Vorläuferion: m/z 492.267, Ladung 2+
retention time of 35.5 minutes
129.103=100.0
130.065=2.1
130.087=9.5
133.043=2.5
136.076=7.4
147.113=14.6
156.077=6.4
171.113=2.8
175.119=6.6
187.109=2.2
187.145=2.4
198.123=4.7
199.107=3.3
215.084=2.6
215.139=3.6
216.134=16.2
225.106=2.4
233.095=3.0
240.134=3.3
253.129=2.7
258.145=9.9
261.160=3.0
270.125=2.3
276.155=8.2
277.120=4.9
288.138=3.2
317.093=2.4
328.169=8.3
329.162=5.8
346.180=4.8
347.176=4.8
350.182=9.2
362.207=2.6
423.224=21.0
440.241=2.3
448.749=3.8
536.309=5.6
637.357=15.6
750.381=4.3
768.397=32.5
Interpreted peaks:
129.103  y1-H2O+
768.397  y6+
423.224  y3+
216.134  b2+
637.357  y5+
147.113  y1+
258.145  y2-H2O+
130.087  y1-NH3+
276.155  y2+
329.162  b3-H2O+
536.309  y4+
277.120  int(FE)
347.176  b3+
346.180  b6-NH3++
198.123  b2-H2O+
750.381  y6-H2O+
448.749  y7++
215.139  int(TI)
199.107  b2-NH3+
233.095  int(MT)
261.160  int(IF)
215.084  int(MT-H2O)
362.207  int(TIF)
187.145  int(TI-CO)
440.241  y7-NH3++
Sequences that fit: {"SKMTIFEK": "99%"}
Monoisotopic mass: 982.5158 Da; Intensity explained: 82%; From protein: Beta-crystallin A3 (CRYBA1, P05813); Protein's organism: Homo sapiens; Observed mass: 982.519 Da; Termini: one end was not made by the enzyme

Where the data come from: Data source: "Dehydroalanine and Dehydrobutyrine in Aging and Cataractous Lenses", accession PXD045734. Source species: Homo sapiens. Experimental condition: material: lens fiber cells; extract: urea-insoluble fraction; lens region: inner nucleus. Protease for the digest: trypsin. MS/MS on Q Exactive, fragmentation by HCD.